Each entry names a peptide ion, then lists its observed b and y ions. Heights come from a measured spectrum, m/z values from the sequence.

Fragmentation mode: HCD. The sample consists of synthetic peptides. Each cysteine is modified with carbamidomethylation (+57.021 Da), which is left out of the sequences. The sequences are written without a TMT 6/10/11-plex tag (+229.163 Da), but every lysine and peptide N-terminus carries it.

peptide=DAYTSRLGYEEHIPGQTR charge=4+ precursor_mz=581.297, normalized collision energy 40
175.119 12 y1
276.167 2 y2
279.653 11 y5 2+
345.197 10 b1
404.225 2 y3
416.234 5 b2
461.247 14 y4
462.243 7 b6 2+
547.296 4 b8 2+
551.269 8 b12 3+
558.299 100 y5
579.298 4 b3
628.827 7 b9 2+
671.383 5 y6
680.345 7 b4
693.349 33 b10 2+
757.870 48 b11 2+
826.399 6 b12 2+
1514.732 1 b11

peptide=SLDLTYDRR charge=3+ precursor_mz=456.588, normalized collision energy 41
166.114 48 y2 2+
175.119 54 y1
223.627 2 y3 2+
305.159 4 y4 2+
317.202 26 b1
331.220 10 y2
355.683 5 y5 2+
412.225 14 y6 2+
430.286 24 b2
446.247 1 y3
469.738 2 y7 2+
526.280 2 y8 2+
545.313 100 b3
609.310 2 y4
658.397 8 b4
710.358 2 y5
759.445 3 b5
1037.535 2 b7

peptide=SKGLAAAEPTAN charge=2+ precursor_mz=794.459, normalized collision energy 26
133.061 1 y1
204.098 4 y2
305.146 2 y3
402.198 54 y4
493.824 7 b6 2+
529.342 12 b7 2+
531.241 4 y5
593.863 84 b8 2+
602.278 2 y6
642.390 17 b9 2+
673.315 1 y7
674.460 2 b2
692.914 50 b10 2+
728.432 82 b11 2+
844.566 4 b4
915.603 9 b5
986.640 11 b6
1057.677 19 b7
1186.720 100 b8
1384.820 2 b10

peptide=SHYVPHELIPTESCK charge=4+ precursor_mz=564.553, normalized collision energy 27
268.657 20 y2 2+
309.166 6 b3 2+
312.173 21 y3 2+
358.700 8 b4 2+
360.521 5 b7 3+
376.276 56 y1
376.694 1 y4 2+
398.215 10 b8 3+
454.261 4 b2
468.261 3 b10 3+
475.756 17 b6 2+
501.943 5 b11 3+
536.306 44 y2
540.277 37 b7 2+
573.968 2 b13 3+
596.819 93 b8 2+
617.324 6 b3
623.338 51 y3
653.361 100 b9 2+
716.393 24 b4
752.381 15 y4
816.933 8 b12 2+
853.429 3 y5
860.449 1 b13 2+
950.481 3 y6
1305.692 3 y9

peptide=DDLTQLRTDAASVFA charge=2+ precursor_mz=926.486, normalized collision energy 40
237.123 35 y2
345.197 46 b1
460.224 100 b2
536.303 14 b7 2+
573.308 31 b3
644.341 93 b9 2+
674.356 25 b4
679.859 16 b10 2+
715.378 20 b11 2+
758.894 34 b12 2+
802.414 73 b5
915.498 26 b6
937.474 12 y9
1178.616 9 y11
1279.664 12 y12
1392.748 24 y13
1507.775 12 y14

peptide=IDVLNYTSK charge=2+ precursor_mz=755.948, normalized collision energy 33
343.254 34 b1
376.276 21 y1
458.281 100 b2
463.308 26 y2
557.350 41 b3
564.355 30 y3
670.434 30 b4
727.419 26 y4
784.477 27 b5
841.462 32 y5
947.540 12 b6
954.546 24 y6
1048.588 6 b7
1053.614 23 y7
1135.620 3 b8
1168.641 17 y8

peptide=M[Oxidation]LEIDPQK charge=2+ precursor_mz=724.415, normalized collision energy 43
376.276 39 y1
377.206 8 b1
490.290 1 b2
504.334 9 y2
601.387 100 y3
619.332 3 b3
716.414 5 y4
829.498 2 y5
847.443 1 b5
958.541 1 y6
1071.625 1 y7

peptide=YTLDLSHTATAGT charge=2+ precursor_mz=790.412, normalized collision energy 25
248.124 1 y3
349.172 5 y4
393.234 5 b1
420.209 5 y5
494.281 2 b2
530.287 24 b7 2+
580.811 79 b8 2+
616.330 76 b9 2+
666.854 100 b10 2+
702.372 67 b11 2+
722.392 29 b4
730.883 86 b12 2+
745.348 3 y8
835.476 8 b5
858.432 5 y9
922.508 14 b6
1059.567 10 b7
1160.615 3 b8
1187.590 1 y12
1231.652 1 b9

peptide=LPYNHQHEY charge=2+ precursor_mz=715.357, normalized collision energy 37
182.081 5 y1
343.254 70 b1
427.740 25 b5 2+
440.307 6 b2
448.183 23 y3
491.769 18 b6 2+
560.298 4 b7 2+
576.241 3 y4
603.370 25 b3
624.820 4 b8 2+
713.300 4 y5
717.413 100 b4
854.472 39 b5
982.531 18 b6
1087.459 6 y8

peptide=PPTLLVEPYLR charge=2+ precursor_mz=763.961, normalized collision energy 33
175.119 43 y1
288.203 3 y2
327.223 6 b1
451.266 1 y3
525.323 7 b3
548.319 100 y4
638.407 18 b4
677.362 7 y5
751.492 26 b5
776.430 8 y6
850.560 25 b6
889.514 10 y7
979.603 70 b7
1002.598 4 y8
1103.646 3 y9
1200.699 28 y10
1239.719 6 b9
1352.803 8 b10

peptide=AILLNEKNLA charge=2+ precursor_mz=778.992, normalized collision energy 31
301.207 36 b1
414.291 39 b2
527.375 33 b3
620.905 30 b7 2+
640.460 21 b4
674.440 18 y4
677.927 64 b8 2+
734.469 100 b9 2+
754.502 9 b5
803.482 9 y5
883.545 12 b6
917.525 24 y6
1030.609 21 y7
1143.693 24 y8
1256.778 15 y9

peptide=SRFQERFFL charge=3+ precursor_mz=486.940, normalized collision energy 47
132.102 60 y1
237.155 84 b2 2+
279.170 27 y2
310.690 18 b3 2+
317.202 84 b1
374.719 51 b4 2+
439.240 100 b5 2+
473.303 13 b2
582.340 24 y4
620.372 38 b3
711.382 18 y5
839.441 20 y6
877.473 40 b5
986.509 20 y7

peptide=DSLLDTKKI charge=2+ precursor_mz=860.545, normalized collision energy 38
345.197 70 b1
432.229 55 b2
474.336 83 y4 2+
489.360 31 y2
531.850 12 y5 2+
545.313 52 b3
616.369 13 b7 2+
658.397 32 b4
688.450 88 y8 2+
773.424 100 b5
794.997 39 b8 2+
846.618 18 y3
874.472 12 b6
947.665 87 y4
1062.692 38 y5
1175.776 16 y6
1375.892 27 y8

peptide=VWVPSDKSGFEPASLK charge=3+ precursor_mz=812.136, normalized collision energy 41
329.239 100 b1
376.276 41 y1
489.360 10 y2
515.318 68 b2
576.392 15 y3
614.386 27 b3
635.882 1 b7 2+
647.429 4 y4
679.398 1 b8 2+
707.908 2 b9 2+
744.482 33 y5
761.456 9 y10 2+
781.443 2 b10 2+
818.969 1 y11 2+
845.964 3 b11 2+
873.524 4 y6
911.012 9 y13 2+
913.498 5 b6
960.546 2 y14 2+
1020.593 2 y7
1053.585 1 y15 2+
1164.646 3 y9